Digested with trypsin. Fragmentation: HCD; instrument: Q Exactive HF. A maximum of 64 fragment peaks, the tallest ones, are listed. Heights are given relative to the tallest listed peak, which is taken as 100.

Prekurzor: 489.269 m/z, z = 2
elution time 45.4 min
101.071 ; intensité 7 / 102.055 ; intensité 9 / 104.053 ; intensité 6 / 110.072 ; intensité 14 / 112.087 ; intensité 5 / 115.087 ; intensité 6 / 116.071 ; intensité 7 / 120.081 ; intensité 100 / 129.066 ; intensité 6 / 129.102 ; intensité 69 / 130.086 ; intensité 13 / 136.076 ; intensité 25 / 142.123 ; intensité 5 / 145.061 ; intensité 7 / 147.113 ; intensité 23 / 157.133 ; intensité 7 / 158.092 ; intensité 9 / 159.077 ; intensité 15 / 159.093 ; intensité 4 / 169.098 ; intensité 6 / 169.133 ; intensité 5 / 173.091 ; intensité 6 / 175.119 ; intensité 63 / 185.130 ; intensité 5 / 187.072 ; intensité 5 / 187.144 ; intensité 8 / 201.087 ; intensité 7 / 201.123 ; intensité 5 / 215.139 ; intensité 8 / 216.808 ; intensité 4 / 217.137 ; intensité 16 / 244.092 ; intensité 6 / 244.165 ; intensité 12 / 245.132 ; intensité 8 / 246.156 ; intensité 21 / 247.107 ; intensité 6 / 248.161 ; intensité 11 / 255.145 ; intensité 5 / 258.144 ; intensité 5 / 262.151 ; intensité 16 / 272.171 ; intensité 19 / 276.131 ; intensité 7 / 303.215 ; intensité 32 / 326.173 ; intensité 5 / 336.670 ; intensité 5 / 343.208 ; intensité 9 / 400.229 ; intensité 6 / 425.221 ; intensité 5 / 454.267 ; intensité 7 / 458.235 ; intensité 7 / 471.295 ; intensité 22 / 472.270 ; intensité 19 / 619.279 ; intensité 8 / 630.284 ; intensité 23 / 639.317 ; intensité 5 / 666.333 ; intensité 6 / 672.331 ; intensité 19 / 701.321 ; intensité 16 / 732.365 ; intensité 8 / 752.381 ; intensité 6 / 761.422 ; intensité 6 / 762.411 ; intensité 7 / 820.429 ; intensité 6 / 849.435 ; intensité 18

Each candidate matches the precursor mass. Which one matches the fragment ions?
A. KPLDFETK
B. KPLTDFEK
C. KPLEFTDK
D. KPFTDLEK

It is A, KPLDFETK. Matched b and y ions stand at 6 for A, 4 for B, 4 for C and 4 for D.

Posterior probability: 0.99
Annotation: 147.113: y(1), 248.161: y(2), 752.381: y(6), 849.435: y(7), 425.221: y(7)++, 454.267: b(4), 129.102: y(1)-H2O, 130.086: y(1)-NH3, 326.173: int(PLD), 102.055: E immonium, 120.081: F immonium